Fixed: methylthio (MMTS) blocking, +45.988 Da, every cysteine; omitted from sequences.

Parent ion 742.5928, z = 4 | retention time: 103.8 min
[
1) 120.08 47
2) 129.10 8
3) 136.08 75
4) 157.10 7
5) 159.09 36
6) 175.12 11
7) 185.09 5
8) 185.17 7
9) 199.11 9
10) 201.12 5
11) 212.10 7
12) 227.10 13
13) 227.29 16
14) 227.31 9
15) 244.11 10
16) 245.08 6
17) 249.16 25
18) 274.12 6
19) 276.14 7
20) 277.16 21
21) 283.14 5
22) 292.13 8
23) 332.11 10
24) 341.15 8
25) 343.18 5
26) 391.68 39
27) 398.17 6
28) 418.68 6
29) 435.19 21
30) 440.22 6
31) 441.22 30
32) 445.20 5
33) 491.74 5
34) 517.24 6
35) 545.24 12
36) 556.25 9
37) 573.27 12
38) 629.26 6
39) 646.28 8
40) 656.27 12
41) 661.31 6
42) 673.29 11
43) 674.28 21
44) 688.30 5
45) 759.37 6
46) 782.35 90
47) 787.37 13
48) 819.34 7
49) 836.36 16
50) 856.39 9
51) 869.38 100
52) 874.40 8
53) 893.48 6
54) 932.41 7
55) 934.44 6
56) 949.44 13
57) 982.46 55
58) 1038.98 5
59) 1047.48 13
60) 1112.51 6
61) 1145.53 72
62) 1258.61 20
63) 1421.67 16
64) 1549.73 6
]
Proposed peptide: VGWSDEISPENGFQYIYLSPEDHER (confidence 0.99)
Modified residues: none | Theoretical neutral mass: 2966.3359 Da | Error: +2.1 ppm | Backbone bonds with an ion: 17 of 24 | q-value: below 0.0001 | Precursor neutral mass: 2966.342 Da | Stretches of unproven order: V1-G2, S4-D5, P9-E10, N11-F13, P20-E21, H23-E24
Labelled peaks:
| m/z | ion |
|---|---|
| 120.08 | imm. F |
| 129.10 | a2 |
| 136.08 | imm. Y |
| 157.10 | b2 |
| 159.09 | imm. W |
| 175.12 | y1 |
| 185.09 | SP internal |
| 199.11 | PE-28 internal |
| 201.12 | IS internal |
| 227.10 | PE internal |
| 244.11 | GW internal |
| 245.08 | DE internal |
| 249.16 | YI-28 internal |
| 274.12 | WS internal |
| 276.14 | FQ internal |
| 277.16 | YI internal |
| 292.13 | QY internal |
| 332.11 | SDE internal |
| 341.15 | PEN internal |
| 343.18 | b3 |
| 391.68 | y6^2 |
| 398.17 | PENG internal |
| 435.19 | y7^2 |
| 440.22 | YIY internal |
| 441.22 | y3 |
| 445.20 | SDEI internal |
| 491.74 | y8^2 |
| 517.24 | a5 |
| 545.24 | b5 |
| 556.25 | y4 |
| 573.27 | y9^2 |
| 646.28 | a6 |
| 656.27 | b6-18 |
| 673.29 | PENGFQ internal |
| 674.28 | b6 |
| 759.37 | a7 |
| 782.35 | y6 |
| 787.37 | b7 |
| 856.39 | b8-18 |
| 869.38 | y7 |
| 874.40 | b8 |
| 934.44 | y15^2 |
| 982.46 | y8 |
| 1038.98 | y17-17^2 |
| 1047.48 | y17^2 |
| 1145.53 | y9 |
| 1258.61 | y10 |
| 1421.67 | y11 |
| 1549.73 | y12 |

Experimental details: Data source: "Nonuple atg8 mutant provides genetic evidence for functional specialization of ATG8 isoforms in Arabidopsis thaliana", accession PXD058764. Sample source (organism): Arabidopsis thaliana. Recorded for this sample: strain: Col-0; material: seedlings, 7-day-old; extract: streptavidin pull-down of biotinylated proteins, on-bead trypsin digest. Cleaved with trypsin. The instrument was Orbitrap Exploris 480, and the fragmentation method was HCD.